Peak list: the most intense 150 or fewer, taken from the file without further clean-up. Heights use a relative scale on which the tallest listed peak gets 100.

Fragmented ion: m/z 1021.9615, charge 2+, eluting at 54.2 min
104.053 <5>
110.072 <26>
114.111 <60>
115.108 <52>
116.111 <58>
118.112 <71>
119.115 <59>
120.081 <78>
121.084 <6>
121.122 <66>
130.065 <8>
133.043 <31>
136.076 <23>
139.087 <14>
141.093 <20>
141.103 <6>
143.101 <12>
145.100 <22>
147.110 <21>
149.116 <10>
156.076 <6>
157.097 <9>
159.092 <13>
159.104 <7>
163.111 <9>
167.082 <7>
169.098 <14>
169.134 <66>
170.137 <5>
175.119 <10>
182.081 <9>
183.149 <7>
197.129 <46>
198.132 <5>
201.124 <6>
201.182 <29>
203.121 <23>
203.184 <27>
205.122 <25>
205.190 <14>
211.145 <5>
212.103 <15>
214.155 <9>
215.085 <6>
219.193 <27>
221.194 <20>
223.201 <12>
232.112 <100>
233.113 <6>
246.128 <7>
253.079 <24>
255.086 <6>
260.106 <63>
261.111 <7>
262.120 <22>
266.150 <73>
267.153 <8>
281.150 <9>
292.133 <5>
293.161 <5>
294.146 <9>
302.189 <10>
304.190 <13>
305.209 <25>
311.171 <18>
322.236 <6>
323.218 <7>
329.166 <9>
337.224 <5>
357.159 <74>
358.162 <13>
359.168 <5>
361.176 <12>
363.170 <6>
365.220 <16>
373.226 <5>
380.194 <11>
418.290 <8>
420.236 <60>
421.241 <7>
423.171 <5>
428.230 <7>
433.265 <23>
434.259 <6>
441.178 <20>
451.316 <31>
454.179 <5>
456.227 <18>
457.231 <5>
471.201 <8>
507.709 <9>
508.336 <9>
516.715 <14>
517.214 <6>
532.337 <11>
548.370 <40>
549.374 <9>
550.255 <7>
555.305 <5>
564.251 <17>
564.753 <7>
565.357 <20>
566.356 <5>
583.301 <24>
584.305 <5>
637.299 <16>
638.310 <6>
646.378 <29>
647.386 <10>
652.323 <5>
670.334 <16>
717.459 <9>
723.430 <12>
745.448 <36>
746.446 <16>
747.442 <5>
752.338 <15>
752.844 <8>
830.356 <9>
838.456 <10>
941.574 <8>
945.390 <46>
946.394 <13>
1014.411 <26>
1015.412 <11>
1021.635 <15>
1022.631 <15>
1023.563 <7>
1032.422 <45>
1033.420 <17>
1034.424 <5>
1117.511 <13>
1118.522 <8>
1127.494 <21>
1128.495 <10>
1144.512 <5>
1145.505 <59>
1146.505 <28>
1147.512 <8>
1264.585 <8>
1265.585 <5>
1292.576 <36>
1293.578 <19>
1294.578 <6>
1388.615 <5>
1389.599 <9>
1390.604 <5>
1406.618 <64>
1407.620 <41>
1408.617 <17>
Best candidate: (itraq8)-DYSC(cam)DSLFNPVC(cam)VY
Confidence in the match: high
Alternatives: none close
Elemental formula: C83[13C]7H131N20[15N]O29S2
Mass error: +0.8 ppm
Matched intensity: 45%
Bonds covered: 12 of 13
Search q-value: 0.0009
Protein: C-type lectin (C7M84_007127, A0A3R7M7S8)
Location: 329-342
Observed mass: 2041.908 Da
Cleavage: one end was not made by the enzyme
Stretches of unproven order: P10-V11
Fragment ions:
114.111 → reporter ion
115.108 → reporter ion
116.111 → reporter ion
118.112 → reporter ion
119.115 → reporter ion
121.122 → reporter ion
133.043 → imm. C(cam)
136.076 → imm. Y
182.081 → y1
281.150 → y2
311.171 → NPV internal
357.159 → PVC(cam) internal
358.162 → PVC(cam) internal iso1
359.168 → FNP internal
420.236 → b1
421.241 → b1 iso1
423.171 → y3-H2O
441.178 → y3
456.227 → PVC(cam)V internal
457.231 → PVC(cam)V internal iso1
471.201 → NPVC(cam) internal
555.305 → a2
583.301 → b2
584.305 → b2 iso1
637.299 → y5
652.323 → b3-H2O
670.334 → b3
830.356 → b4
945.390 → b5
946.394 → b5 iso1
1014.411 → b6-H2O
1015.412 → b6-H2O iso1
1032.422 → b6
1033.420 → b6 iso1
1034.424 → b6 iso2
1117.511 → a7
1118.522 → a7 iso1
1127.494 → b7-H2O
1128.495 → b7-H2O iso1
1145.505 → b7
1146.505 → b7 iso1
1147.512 → b7 iso2
1264.585 → a8
1265.585 → a8 iso1
1292.576 → b8
1293.578 → b8 iso1
1294.578 → b8 iso2
1388.615 → b9-H2O
1389.599 → b9-NH3
1390.604 → b9-NH3 iso1
1406.618 → b9
1407.620 → b9 iso1
1408.617 → b9 iso2

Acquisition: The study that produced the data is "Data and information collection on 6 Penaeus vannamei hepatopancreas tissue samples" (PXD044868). Material from Penaeus vannamei was analysed. Sample conditions: material: hepatopancreas; treatment: white spot syndrome virus infection; time: 12 h post infection. Cleaved with trypsin. Instrument: Q Exactive HF.